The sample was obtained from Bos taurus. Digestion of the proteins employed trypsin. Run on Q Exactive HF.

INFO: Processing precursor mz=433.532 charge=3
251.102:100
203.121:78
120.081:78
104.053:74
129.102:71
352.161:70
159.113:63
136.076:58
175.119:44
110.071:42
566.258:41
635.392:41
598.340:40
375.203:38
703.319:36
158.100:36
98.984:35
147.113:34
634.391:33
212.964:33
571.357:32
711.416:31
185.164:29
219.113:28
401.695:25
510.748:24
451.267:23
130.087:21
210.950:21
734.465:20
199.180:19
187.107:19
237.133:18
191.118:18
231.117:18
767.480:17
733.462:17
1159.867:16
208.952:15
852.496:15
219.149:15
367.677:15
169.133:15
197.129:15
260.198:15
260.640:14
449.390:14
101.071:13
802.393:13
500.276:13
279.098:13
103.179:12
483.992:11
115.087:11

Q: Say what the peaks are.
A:
251.102,a2
120.081,imm. F
352.161,y5²⁺
136.076,imm. Y
175.119,y1
110.071,imm. H
566.258,y4
703.319,y5
401.695,y6²⁺
510.748,y8²⁺
802.393,y6
279.098,b2

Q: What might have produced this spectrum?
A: DYAFVHFEDR, 99%

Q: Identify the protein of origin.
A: Heteroous nuclear ribonucleoprotein R (HNRNPR, A0A3Q1NB36), residues 388 to 397.

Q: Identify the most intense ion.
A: mz=251.102; ion=a2; description=the first 2 residues (DY), charge 1+, minus CO